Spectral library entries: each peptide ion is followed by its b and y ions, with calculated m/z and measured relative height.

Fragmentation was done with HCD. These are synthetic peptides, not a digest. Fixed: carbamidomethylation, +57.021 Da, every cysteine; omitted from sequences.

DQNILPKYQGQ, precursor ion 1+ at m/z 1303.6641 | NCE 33
147.08:0.029 y1
204.10:0.037 y2
244.09:0.385 b2
332.16:0.077 y3
358.14:0.726 b3
471.22:0.485 b4
495.22:0.149 y4
584.30:0.094 b5
623.31:0.070 y5
720.37:1.000 y6
833.45:0.123 y7
972.51:0.049 b8

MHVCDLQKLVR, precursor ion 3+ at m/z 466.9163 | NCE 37
175.12:0.500 y1
258.19:0.033 y4++
269.11:1.000 b2
274.19:0.312 y2
322.12:0.019 b5++
322.22:0.012 y5++
368.18:0.310 b3
378.76:0.069 y6++
387.27:0.770 y3
436.27:0.035 y7++
515.37:0.863 y4
516.29:0.246 y8++
528.21:0.060 b4
565.82:0.098 y9++
634.35:0.062 y10++
643.23:0.288 b5
643.42:0.399 y5
756.32:0.047 b6
756.51:0.226 y6
871.54:0.265 y7
884.38:0.010 b7
1031.57:0.274 y8
1130.64:0.060 y9

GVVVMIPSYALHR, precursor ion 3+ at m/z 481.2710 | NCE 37
157.10:0.305 b2
175.12:0.272 y1
256.17:0.105 b3
312.18:0.064 y2
330.18:0.090 y5++
422.23:0.338 y7++
425.26:0.049 y3
496.30:0.146 y4
659.36:0.226 y5
746.39:0.268 y6
843.45:1.000 y7
956.53:0.060 y8
1087.57:0.041 y9

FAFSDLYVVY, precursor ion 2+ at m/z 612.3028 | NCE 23
182.08:0.955 y1
219.11:0.071 b2
281.15:0.639 y2
543.28:0.078 y4
681.32:0.086 b6
844.39:0.427 b7
943.46:1.000 b8
1042.52:0.361 b9

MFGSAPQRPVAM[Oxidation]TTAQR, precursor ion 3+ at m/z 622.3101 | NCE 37
175.12:0.327 y1
279.12:0.275 b2
336.14:0.159 b3
374.21:0.087 y3
475.26:0.156 y4
576.31:0.099 y5
637.84:0.106 y11++
686.36:0.734 y12++
721.88:0.159 y13++
723.35:0.075 y6
765.40:0.221 y14++
793.91:1.000 y15++
867.44:0.259 y16++
990.50:0.163 y9

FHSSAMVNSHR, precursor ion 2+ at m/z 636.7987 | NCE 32
175.12:0.070 y1
285.13:0.723 b2
312.18:0.018 y2
372.17:0.098 b3
399.21:0.018 y3
459.20:0.011 b4
494.74:0.021 y9++
513.25:0.055 y4
530.24:0.025 b5
563.26:0.240 y10++
612.32:0.056 y5
661.28:0.017 b6
743.36:0.100 y6
760.34:0.010 b7
814.40:0.103 y7
901.43:0.298 y8
988.46:1.000 y9
1125.52:0.008 y10